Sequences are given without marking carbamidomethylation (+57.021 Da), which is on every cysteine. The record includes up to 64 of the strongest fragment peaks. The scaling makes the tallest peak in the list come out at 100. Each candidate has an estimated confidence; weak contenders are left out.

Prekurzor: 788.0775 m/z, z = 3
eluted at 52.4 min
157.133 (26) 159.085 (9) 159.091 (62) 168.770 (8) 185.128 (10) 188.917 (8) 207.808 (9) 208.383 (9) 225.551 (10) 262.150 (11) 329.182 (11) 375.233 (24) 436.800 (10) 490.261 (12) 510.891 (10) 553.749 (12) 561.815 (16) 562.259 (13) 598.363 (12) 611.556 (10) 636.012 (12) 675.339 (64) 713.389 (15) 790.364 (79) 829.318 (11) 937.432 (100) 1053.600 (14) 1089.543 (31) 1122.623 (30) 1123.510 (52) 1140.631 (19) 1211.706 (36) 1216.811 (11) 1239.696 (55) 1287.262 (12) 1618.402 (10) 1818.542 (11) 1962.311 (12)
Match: AISGLRPLTSGSVWFDGQDISR [99%]
Chemical formula: C104H164N30O33
Calculated monoisotopic mass: 2361.2077 Da
Precursor mass error: +1.3 ppm
Cleavages seen: 12 of 21
Observed mass: 2361.211 Da
Residues whose order the peaks leave open: A1-I2, S3-G4, L5-R6, P7-G11, G17-Q18, S21-R22
Fragment assignments:
ion	m/z
y(2)+ +SR	262.150
y(3)+ +I	375.233
y(4)+ +D	490.261
y(6)+ +GQ	675.339
y(7)+ +D	790.364
y(8)+ +F	937.432
y(9)+ +W	1123.510
y(9)++	562.259
y(20)++	1089.543
b(2)+ +AI	185.128
b(4)+ +SG	329.182
b(6)+ +LR	598.363
b(11)+	1053.600
b(12)+ +S	1140.631
b(13)+ +V	1239.696
b(14)++ +W	713.389
y(9)-NH3++	553.749
b(12)-H2O+	1122.623
b(12)-H2O++	561.815
a(2)+	157.133
a(13)+	1211.706
immonium W	159.091

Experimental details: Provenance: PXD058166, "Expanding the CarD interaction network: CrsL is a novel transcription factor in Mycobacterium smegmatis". The specimen is from Mycolicibacterium smegmatis. Recorded for this sample: material: cells; genotype: CarD-FLAG; treatment: anhydrotetracycline induction; dose: 1 ng/mL anhydrotetracycline; time: stationary phase (24 h); medium: Middlebrook 7H9 with 0.2% glycerol and 0.05% Tween 80; extract: anti-FLAG immunoprecipitation eluate. The digest was prepared with trypsin. The measurements used Orbitrap Fusion Lumos as the mass spectrometer and HCD for fragmentation.